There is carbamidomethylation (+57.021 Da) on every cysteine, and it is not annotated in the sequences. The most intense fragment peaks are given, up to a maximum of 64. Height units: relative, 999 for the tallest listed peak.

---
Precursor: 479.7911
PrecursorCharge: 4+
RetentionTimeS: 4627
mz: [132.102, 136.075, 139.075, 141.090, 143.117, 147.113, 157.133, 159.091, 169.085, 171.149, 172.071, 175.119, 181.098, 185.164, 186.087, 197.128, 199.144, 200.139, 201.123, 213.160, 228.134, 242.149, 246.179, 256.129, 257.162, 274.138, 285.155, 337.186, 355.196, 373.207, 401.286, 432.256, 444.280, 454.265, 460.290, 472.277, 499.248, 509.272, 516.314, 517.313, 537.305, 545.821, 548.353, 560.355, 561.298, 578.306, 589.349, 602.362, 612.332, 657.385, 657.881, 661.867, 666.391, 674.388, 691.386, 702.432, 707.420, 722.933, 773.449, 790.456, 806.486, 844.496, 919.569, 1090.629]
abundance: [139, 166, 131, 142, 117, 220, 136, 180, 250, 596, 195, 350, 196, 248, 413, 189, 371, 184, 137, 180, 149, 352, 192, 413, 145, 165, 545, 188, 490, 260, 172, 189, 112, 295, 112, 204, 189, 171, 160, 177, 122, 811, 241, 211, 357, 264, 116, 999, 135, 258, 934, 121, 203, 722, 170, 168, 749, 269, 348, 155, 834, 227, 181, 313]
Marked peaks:
175.119 y1 +R
432.256 y3 +KE
560.355 y4 +K
707.420 y5 +F
806.486 y6 +V
919.569 y7 +I
460.290 y7++
517.313 y8++ +N
1090.629 y9 +G
545.821 y9++
602.362 y10++ +L
666.391 y11++ +Q
722.933 y12++ +L
199.144 b2 +VV
373.207 b4 +SS
472.277 b5 +V
537.305 y9-NH3++
657.385 y11-H2O++
657.881 y11-NH3++
355.196 b4-H2O
454.265 b5-H2O
171.149 a2
444.280 a5
172.071 int. GN
185.164 int. VL-CO
200.139 int. NI-CO
213.160 int. VL
228.134 int. NI
242.149 int. LQ
256.129 int. VSS-H2O
274.138 int. VSS
285.155 int. LGN
Best candidate: VVSSVLQLGNIVFKKER - firm, 99%
Molecular formula: C87H150N24O24; Precursor mass error: +5.1 ppm; Share of listed intensity explained: 63%; Bonds covered: 13 of 16; Organism: Homo sapiens; Observed mass: 1915.135 Da; Order taken from the database: K15-E16

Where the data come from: The sample originates from Homo sapiens. Sample conditions: material: lung tissue; clinical group: lung adenocarcinoma tumor; method: nanoLC-MS/MS, Q Exactive Plus, data-dependent, label-free. Digestion of the proteins employed trypsin. Precursors were fragmented using HCD.